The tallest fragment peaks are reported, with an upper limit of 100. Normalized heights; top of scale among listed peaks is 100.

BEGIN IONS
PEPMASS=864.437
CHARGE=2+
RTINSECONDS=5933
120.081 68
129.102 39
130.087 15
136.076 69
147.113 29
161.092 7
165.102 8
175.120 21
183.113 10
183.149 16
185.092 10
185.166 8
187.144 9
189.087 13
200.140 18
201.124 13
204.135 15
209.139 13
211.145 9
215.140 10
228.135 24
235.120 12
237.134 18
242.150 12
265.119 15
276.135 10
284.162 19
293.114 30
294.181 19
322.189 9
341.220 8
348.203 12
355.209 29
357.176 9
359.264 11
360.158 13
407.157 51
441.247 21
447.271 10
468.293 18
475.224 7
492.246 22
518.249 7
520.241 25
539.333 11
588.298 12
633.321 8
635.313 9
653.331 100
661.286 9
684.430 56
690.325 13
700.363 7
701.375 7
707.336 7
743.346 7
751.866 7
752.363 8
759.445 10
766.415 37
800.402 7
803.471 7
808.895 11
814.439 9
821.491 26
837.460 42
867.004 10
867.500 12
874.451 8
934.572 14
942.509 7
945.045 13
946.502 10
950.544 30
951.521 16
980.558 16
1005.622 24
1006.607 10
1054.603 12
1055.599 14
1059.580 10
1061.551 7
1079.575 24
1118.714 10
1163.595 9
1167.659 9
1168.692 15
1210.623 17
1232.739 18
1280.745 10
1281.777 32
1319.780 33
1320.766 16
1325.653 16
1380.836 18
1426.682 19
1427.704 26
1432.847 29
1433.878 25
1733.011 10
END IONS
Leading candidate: TSITDMELALPDFFK [very strong, 99%]
Modifications: none | Chemical formula: C79H122N16O25S | Cleavages seen: 12 of 14 | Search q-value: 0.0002 | Order not fixed by the main ion series: T1-S2, P11-D12
Fragment matches: y1 = 147.113, y2 = 294.181, y3 = 441.247, y5 = 653.331, y6 = 766.415, y7 = 837.460, y8 = 950.544, y9 = 1079.575, y10 = 1210.623, y11 = 1325.653, y12 = 1426.682, b2 = 189.087, b5 = 518.249, y1-H2O = 129.102, y1-NH3 = 130.087, y5-H2O = 635.313, y9-H2O = 1061.551, b3-H2O = 284.162, a2 = 161.092, internal PDF = 360.158, imm F = 120.081

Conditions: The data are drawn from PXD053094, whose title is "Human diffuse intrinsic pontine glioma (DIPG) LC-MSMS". The sample analysed here came from Homo sapiens. Sample details: material: anti-Flag immunoprecipitate from whole-cell lysate; extract: Flag affinity pull-down, SDS-PAGE gel bands. Protease used: trypsin. Instrument = Q Exactive HF; fragmentation = HCD.